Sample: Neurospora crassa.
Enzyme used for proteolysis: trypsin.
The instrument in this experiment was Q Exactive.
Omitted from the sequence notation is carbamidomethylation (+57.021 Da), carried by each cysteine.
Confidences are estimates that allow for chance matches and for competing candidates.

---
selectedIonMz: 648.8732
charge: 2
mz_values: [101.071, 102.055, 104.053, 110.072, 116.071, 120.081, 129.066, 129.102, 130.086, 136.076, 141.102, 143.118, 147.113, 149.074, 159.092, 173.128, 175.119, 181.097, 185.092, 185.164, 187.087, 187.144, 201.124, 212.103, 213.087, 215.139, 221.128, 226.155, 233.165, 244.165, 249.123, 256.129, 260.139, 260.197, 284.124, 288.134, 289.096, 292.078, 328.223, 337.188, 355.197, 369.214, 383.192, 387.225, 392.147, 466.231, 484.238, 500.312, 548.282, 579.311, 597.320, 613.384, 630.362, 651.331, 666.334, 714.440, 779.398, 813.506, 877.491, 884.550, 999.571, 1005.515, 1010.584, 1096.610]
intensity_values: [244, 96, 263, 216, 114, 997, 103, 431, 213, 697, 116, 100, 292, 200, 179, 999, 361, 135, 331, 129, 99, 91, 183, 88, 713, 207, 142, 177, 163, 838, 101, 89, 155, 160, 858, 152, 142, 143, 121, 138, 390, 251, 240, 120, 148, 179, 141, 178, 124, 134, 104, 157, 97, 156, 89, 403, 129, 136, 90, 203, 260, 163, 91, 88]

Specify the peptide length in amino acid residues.
It has 12 residues.

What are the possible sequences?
{"SLPDAVTIIE(+14.02)PK": "probable"}

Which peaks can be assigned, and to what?
173.128,a2
284.124,PDA internal
244.165,y2
129.102,y1-18
714.440,y6
147.113,y1
999.571,y9
369.214,y3-18
383.192,PDAV internal
130.086,y1-17
884.550,y8
201.124,b2
466.231,b5-18
500.312,y4
226.155,y2-18
613.384,y5
484.238,b5
813.506,y7
328.223,TII internal
387.225,y3
597.320,PDAVTI internal
666.334,b7-18
1096.610,y10

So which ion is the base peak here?
The signal at m/z 173.128 corresponds to a2, namely the first 2 residues (SL), charge 1+, minus CO.

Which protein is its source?
40S ribosomal protein S3 (crp-10, Q7RV52), residues 206 to 217.

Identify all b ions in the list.
b2 and b5.

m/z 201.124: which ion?
The annotation at m/z 201.124 is b2, which stands for the first 2 residues (SL), charge 1+.